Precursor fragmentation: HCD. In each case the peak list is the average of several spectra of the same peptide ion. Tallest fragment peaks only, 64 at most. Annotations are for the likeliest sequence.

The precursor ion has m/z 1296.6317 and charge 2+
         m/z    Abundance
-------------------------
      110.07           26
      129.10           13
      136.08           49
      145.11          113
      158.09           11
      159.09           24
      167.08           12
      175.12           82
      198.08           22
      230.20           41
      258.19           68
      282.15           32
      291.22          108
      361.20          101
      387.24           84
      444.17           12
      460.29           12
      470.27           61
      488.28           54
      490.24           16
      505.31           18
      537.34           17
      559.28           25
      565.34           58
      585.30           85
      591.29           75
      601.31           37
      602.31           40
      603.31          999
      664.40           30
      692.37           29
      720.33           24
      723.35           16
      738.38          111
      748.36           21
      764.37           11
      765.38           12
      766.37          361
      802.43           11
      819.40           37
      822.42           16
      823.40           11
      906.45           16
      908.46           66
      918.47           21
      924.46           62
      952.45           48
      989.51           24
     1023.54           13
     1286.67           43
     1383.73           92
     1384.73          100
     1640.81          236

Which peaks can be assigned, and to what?
mz,ion
136.08,imm(Y)
145.11,intact tag
158.09,y1-17
159.09,imm(W)
175.12,y1
230.20,a1
258.19,b1
282.15,internal PPS
361.20,y2
387.24,b2
444.17,internal WPC[+57.0215]
460.29,a3
470.27,b3-18
488.28,b3
490.24,y3
565.34,internal PPSLAV
585.30,b4-18
591.29,y4
603.31,b4
692.37,y12^2
720.33,y5
738.38,a5
748.36,b5-18
766.37,b5
819.40,y6
918.47,y7
924.46,a6
952.45,b6
989.51,y8
1286.67,y11
1383.73,y12
1384.73,y12 M+1
1640.81,y14

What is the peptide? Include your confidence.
{"[+144.1021]-IETDYWPC[+57.0215]PPSLAVVETEWR": 0.99}

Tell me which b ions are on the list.
b1, b2, b3, b4, b5 and b6.

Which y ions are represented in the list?
y1, y2, y3, y4, y5, y6, y7, y8, y11, y12 and y14.